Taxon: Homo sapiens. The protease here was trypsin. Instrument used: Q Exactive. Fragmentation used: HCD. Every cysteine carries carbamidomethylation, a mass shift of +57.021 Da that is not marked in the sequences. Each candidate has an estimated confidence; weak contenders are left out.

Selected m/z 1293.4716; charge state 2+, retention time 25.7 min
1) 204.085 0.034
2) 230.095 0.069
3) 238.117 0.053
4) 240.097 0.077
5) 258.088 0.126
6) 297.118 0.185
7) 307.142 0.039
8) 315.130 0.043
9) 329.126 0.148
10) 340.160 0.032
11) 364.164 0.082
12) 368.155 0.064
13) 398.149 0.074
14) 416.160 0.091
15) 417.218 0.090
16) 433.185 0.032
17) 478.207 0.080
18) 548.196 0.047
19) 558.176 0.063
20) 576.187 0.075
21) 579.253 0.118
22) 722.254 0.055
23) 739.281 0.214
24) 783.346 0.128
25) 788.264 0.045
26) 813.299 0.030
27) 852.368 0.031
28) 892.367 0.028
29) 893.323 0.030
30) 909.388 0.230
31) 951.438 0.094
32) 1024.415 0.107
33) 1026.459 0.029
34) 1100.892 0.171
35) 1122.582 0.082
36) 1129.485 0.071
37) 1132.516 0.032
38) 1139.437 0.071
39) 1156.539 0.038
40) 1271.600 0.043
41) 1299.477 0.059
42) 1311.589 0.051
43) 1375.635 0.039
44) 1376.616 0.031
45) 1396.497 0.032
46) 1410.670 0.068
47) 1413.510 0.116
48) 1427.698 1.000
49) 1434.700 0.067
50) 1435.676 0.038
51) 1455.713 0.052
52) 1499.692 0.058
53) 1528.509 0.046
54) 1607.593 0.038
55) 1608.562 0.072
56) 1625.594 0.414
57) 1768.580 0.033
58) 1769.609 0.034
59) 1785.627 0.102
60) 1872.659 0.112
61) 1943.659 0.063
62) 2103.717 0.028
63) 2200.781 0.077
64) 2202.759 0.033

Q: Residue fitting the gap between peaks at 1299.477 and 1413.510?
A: The peaks are 114.033 apart, matching asparagine (N) with residue mass 114.043.

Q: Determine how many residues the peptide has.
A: A total of 23 residues.

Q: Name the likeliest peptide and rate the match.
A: EQGAPCASCPDNCDDGLCTNGCK [0.99]

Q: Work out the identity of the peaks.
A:
y(14)	1625.59
y(8)	909.39
y(6)	739.28
b(3)-H2O	297.12
y(19)++	1100.89
int. APC	329.13
int. PC	258.09
y(5)	579.25
y(12)	1413.51
y(16)	1872.66
y(9)	1024.42
y(15)	1785.63
int. PCAS	416.16
y(3)	364.16
y(4)	478.21
y(19)	2200.78
b(2)-H2O	240.10
int. PCASC	576.19
y(14)-NH3	1608.56
y(10)	1139.44
int. PC-CO	230.10
b(4)-H2O	368.16
y(11)	1299.48
y(6)-NH3	722.25
b(3)	315.13
y(2)	307.14
y(14)-H2O	1607.59
y(15)-NH3	1768.58
y(12)-NH3	1396.50
y(7)	852.37
y(15)++	893.32
y(14)++	813.30
y(18)	2103.72
y(8)-NH3	892.37

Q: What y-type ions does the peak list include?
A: y2, y3, y4, y5, y6, y7, y8, y9, y10, y11, y12, y14, y15, y16, y18 and y19.

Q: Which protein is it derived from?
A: Cysteine-rich secretory protein 3 (CRISP3, P54108), residues 186 to 208.

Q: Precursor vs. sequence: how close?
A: Theoretical m/z = 1293.4745, thus error = -2.3 ppm.